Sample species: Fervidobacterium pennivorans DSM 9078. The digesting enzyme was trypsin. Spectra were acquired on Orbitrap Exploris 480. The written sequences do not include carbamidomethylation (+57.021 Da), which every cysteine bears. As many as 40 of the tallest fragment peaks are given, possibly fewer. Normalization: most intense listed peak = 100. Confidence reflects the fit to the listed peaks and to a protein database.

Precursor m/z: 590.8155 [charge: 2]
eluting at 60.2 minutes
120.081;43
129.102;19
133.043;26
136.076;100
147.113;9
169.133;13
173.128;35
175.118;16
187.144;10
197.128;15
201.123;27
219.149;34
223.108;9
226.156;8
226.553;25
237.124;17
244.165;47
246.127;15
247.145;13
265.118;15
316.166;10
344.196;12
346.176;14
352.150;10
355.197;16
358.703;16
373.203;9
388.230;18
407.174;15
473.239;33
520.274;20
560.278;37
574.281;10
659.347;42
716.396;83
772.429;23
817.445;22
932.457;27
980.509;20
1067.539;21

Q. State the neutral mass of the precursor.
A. In daltons, 1179.616, from (m/z − 1.00728) × 2.

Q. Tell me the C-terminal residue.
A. Lysine [K].

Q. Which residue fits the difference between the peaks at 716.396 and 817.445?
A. Gap of 101.049 observed, consistent with residue mass 101.048 for threonine (T).

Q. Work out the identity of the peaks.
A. 147.11 [y1+ +K]; 244.17 [y2+ +P]; 520.27 [y4+ +FE]; 716.40 [y6+ +PV]; 358.70 [y6++]; 817.45 [y7+ +T]; 980.51 [y8+ +Y]; 1067.54 [y9+ +S]; 201.12 [b2+ +LS]; 129.10 [y1-H2O+]; 226.16 [y2-H2O+]; 355.20 [y3-H2O+]; 346.18 [b3-H2O+]; 173.13 [a2+]; 169.13 [int(PV-CO)]; 197.13 [int(PV)]; 237.12 [int(YT-CO)]; 265.12 [int(YT)]; 344.20 [int(PVF)]; 352.15 [int(SYT)]; 473.24 [int(PVFE)]; 120.08 [immonium F]; 136.08 [immonium Y]

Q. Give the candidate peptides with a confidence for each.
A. LSYTPVFEPK (confidence 0.99)
Probably mixed in: VFCLVGDVNR (2+), giving 175.12 [y1+]; 247.15 [b2+]; 388.23 [y3+]; 407.17 [b3+]; 560.28 [y5+]; 659.35 [y6+]; 772.43 [y7+]; 932.46 [y8+]